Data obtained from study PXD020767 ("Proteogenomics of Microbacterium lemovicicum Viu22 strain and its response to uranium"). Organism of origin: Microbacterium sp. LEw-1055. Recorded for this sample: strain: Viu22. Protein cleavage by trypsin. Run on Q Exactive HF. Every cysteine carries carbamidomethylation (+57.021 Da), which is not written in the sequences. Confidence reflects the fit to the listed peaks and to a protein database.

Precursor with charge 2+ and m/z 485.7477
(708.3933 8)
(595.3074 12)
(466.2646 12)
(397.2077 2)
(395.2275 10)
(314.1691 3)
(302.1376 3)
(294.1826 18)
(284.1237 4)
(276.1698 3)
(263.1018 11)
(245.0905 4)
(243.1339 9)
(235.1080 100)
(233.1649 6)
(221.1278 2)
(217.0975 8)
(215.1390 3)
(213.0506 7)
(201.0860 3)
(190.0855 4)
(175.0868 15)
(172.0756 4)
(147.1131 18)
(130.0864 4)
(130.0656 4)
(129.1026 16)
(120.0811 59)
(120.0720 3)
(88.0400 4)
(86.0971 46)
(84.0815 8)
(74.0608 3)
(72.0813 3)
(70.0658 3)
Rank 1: DFIEATFK
ID confidence: very high
Could also be: n/a
Modified residues: none | Calculated mass: 969.4807 Da | Matched intensity: 84% | Bond coverage: 6 of 7 | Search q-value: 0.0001 | Observed mass: 969.481 Da
Fragment ions:
235.1080,a2
120.0811,imm F
86.0971,imm L/I
294.1826,y2
147.1131,y1
129.1026,y1-H2O
466.2646,y4
595.3074,y5
263.1018,b2
395.2275,y3
243.1339,internal IE
708.3933,y6
84.0815,imm K-NH3
130.0864,y1-NH3
88.0400,a1
245.0905,b2-H2O
215.1390,internal IE-CO
276.1698,y2-H2O
74.0608,imm T
201.0860,internal EA
314.1691,internal IEA